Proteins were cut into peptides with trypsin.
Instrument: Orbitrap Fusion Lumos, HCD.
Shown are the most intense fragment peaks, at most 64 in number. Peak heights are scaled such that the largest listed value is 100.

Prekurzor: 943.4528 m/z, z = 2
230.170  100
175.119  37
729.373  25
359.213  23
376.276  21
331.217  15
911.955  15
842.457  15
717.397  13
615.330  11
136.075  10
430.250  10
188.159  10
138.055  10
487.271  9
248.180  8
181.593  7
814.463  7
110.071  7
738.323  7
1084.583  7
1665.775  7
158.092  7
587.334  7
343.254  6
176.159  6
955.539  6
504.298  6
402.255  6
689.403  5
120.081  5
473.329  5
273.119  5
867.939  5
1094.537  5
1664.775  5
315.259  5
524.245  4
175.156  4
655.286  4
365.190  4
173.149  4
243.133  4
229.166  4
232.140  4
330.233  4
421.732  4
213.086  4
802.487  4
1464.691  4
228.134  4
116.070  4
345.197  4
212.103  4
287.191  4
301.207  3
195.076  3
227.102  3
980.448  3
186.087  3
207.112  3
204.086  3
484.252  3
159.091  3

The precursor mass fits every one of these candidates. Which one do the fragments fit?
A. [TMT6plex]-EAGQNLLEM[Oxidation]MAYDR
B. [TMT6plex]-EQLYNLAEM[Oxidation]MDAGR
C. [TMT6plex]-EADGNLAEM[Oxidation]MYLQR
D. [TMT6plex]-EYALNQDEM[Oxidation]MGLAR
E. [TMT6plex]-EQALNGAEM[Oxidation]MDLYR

A, i.e. [TMT6plex]-EAGQNLLEM[Oxidation]MAYDR.

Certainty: 0.95
Other possibilities: [TMT6plex]-EAGQNLLEMM[Oxidation]AYDR (prob. 0.05)
Assignments for the first candidate:
  175.119 y1
  524.245 y4
  655.286 y5
  359.213 b1
  430.250 b2
  487.271 b3
  615.330 b4
  729.373 b5
  842.457 b6
  955.539 b7
  1084.583 b8
  158.092 y1-NH3
  273.119 y2-NH3
  738.323 y6-CH4SO
  980.448 y8-CH4SO
  331.217 a1
  402.255 a2
  587.334 a4
  814.463 a6
  136.075 imm(Y)
  230.170 tag ion